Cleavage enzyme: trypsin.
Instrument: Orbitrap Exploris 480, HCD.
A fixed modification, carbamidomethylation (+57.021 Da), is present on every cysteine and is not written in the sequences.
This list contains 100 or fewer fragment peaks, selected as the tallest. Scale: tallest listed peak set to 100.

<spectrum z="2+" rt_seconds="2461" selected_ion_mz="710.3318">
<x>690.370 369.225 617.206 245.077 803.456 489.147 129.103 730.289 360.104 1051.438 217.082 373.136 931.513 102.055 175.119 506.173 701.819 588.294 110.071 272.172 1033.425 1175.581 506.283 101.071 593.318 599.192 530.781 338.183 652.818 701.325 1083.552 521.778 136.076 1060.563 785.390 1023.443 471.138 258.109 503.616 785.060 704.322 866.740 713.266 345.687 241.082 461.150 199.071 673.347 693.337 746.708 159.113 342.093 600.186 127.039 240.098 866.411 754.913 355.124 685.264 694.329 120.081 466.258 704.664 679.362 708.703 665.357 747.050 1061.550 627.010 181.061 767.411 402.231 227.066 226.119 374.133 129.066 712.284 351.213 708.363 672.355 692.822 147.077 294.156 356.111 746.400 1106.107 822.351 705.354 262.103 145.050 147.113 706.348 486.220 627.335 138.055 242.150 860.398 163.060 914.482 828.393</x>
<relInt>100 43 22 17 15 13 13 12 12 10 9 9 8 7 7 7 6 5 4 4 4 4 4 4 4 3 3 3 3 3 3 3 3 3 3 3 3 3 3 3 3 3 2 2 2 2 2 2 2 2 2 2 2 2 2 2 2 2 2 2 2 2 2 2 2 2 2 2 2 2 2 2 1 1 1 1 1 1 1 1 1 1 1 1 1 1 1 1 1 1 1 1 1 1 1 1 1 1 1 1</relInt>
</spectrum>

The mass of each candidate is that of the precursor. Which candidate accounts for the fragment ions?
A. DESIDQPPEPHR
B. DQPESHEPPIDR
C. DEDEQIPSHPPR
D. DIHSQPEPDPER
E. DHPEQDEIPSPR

C = DEDEQIPSHPPR.

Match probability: 99%
Fragment assignments:
m/z 101.071: imm(Q)
m/z 102.055: imm(E)
m/z 110.071: imm(H)
m/z 175.119: y1
m/z 217.082: a2
m/z 227.066: b2-H2O
m/z 240.098: internal-EQ-H2O
m/z 242.150: internal-QI
m/z 245.077: b2
m/z 258.109: internal-EQ
m/z 272.172: y2
m/z 342.093: b3-H2O
m/z 345.687: y6++
m/z 351.213: y3-H2O
m/z 355.124: internal-DEQ-H2O
m/z 360.104: b3
m/z 369.225: y3
m/z 373.136: internal-DEQ
m/z 402.231: y7++
m/z 461.150: a4
m/z 466.258: y8++
m/z 471.138: b4-H2O
m/z 486.220: internal-DEQI
m/z 489.147: b4
m/z 506.283: y4
m/z 521.778: y9-H2O++
m/z 530.781: y9++
m/z 588.294: y10++
m/z 593.318: y5
m/z 599.192: b5-H2O
m/z 617.206: b5
m/z 652.818: y11++
m/z 672.355: y6-H2O
m/z 673.347: y6-NH3
m/z 690.370: y6
m/z 701.325: prec-H2O++
m/z 701.819: prec-NH3++
m/z 712.284: b6-H2O
m/z 713.266: b6-NH3
m/z 730.289: b6
m/z 803.456: y7
m/z 914.482: y8-NH3
m/z 931.513: y8
m/z 1023.443: a9
m/z 1033.425: b9-H2O
m/z 1051.438: b9
m/z 1060.563: y9
m/z 1175.581: y10